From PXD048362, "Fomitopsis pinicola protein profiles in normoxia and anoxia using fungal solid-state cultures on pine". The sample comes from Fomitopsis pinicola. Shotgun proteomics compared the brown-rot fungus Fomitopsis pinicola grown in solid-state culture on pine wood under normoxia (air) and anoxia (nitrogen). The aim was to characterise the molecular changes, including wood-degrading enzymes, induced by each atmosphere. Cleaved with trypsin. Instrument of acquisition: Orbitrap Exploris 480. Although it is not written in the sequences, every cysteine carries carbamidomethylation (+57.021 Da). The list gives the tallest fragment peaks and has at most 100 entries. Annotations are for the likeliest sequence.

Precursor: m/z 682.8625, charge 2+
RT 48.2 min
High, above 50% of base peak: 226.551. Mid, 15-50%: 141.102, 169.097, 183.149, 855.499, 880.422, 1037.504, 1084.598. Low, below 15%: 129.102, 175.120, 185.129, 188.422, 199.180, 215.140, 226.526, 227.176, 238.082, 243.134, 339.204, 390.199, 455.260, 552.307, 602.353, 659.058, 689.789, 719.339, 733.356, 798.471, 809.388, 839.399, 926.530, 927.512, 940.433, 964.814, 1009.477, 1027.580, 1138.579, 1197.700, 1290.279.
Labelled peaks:
* 175.120 = y(1) +R
* 839.399 = y(8)
* 1037.504 = y(10) +PT
* 227.176 = b(2) +IL
* 199.180 = a(2)
Candidate sequences:
#1 ILTPTGFATSNSR, probability 0.45
#2 LLTPTGFATSNSR, probability 0.45
The I/L forms fit the peaks equally well.